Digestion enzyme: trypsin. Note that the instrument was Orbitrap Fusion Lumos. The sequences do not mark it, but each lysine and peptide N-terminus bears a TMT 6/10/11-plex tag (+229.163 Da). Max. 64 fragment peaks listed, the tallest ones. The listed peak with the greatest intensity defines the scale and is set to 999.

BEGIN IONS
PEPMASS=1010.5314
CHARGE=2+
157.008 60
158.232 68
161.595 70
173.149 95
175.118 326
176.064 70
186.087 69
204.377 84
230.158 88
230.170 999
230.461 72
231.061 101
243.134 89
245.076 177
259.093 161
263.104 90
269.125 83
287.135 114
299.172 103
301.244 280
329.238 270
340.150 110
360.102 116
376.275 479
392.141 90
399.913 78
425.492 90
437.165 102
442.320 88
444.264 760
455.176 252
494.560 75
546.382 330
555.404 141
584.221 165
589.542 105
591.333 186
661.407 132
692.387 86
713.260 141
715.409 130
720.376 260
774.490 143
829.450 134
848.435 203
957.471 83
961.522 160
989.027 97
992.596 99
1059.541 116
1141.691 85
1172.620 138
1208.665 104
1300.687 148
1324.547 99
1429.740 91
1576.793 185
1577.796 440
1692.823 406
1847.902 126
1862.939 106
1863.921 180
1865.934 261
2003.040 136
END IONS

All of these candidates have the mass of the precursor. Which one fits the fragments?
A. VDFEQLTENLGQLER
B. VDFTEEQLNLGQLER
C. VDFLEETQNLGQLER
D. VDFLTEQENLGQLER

Chosen: A (VDFEQLTENLGQLER). Number of matched b and y ions: 13 for A, 9 for B, 8 for C and 8 for D.

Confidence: confident
Assigned peaks: y1 (175.118); cleaved tag (230.170); y2-NH3 (287.135); internal LGQ (299.172); a1 (301.244); b1 (329.238); b2 (444.264); b3 (591.333); y6 (715.409); b4 (720.376); y7 (829.450); b5 (848.435); b6 (961.522); y9 (1059.541); y10 (1172.620); y11 (1300.687); y13 (1576.793)